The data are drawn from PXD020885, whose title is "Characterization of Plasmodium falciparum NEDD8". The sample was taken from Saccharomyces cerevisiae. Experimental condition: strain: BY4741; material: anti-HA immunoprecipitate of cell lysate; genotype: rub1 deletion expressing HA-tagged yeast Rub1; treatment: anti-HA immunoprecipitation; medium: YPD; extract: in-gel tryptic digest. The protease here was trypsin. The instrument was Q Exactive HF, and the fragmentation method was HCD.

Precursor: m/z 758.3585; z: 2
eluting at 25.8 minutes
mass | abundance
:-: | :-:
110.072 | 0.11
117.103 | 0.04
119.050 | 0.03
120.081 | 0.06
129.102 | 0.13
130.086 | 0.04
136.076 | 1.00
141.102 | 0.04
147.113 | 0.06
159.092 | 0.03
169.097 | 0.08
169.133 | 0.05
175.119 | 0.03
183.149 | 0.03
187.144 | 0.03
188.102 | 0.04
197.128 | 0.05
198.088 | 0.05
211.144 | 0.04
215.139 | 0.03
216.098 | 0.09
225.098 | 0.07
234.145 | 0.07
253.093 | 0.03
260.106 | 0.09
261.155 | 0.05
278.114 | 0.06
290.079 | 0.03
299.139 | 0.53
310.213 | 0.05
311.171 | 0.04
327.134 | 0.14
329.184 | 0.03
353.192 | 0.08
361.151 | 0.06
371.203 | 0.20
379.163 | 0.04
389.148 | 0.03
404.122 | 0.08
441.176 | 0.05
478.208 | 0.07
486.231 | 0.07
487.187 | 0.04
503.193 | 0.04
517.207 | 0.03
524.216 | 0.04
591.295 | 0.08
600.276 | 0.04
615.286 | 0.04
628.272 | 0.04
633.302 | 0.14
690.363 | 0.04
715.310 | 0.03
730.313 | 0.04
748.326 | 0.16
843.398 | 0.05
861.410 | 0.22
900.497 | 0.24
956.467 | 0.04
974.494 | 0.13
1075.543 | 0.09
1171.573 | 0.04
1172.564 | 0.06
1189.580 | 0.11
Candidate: YYNTLLDFDHSK
Certainty: confident, 99%
Lower-ranked matches: none found
PTMs: none; Intensity explained: 76%; Cleavages seen: 10 of 11; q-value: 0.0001; From protein: SCF-associated factor 1 (SAF1, P38352); Protein positions: 41-52; Precursor neutral mass: 1514.702 Da; Residues whose order the peaks leave open: none
Peak assignments:
m/z 110.072: imm. H
m/z 120.081: imm. F
m/z 129.102: y1-H2O
m/z 130.086: y1-NH3
m/z 136.076: imm. Y
m/z 147.113: y1
m/z 187.144: int TL-CO
m/z 188.102: int NT-CO
m/z 197.128: int TL-H2O
m/z 198.088: int NT-H2O
m/z 215.139: int TL
m/z 216.098: int NT
m/z 225.098: int HS
m/z 234.145: y2
m/z 253.093: int DH
m/z 278.114: int YN
m/z 299.139: a2
m/z 311.171: int NTL-H2O
m/z 327.134: b2
m/z 329.184: int NTL
m/z 353.192: y3-H2O
m/z 361.151: int YNT-H2O
m/z 371.203: y3
m/z 379.163: int YNT
m/z 441.176: b3
m/z 486.231: y4
m/z 524.216: b4-H2O
m/z 615.286: y5-H2O
m/z 633.302: y5
m/z 730.313: y6-H2O
m/z 748.326: y6
m/z 843.398: y7-H2O
m/z 861.410: y7
m/z 974.494: y8
m/z 1075.543: y9
m/z 1171.573: y10-H2O
m/z 1172.564: y10-NH3
m/z 1189.580: y10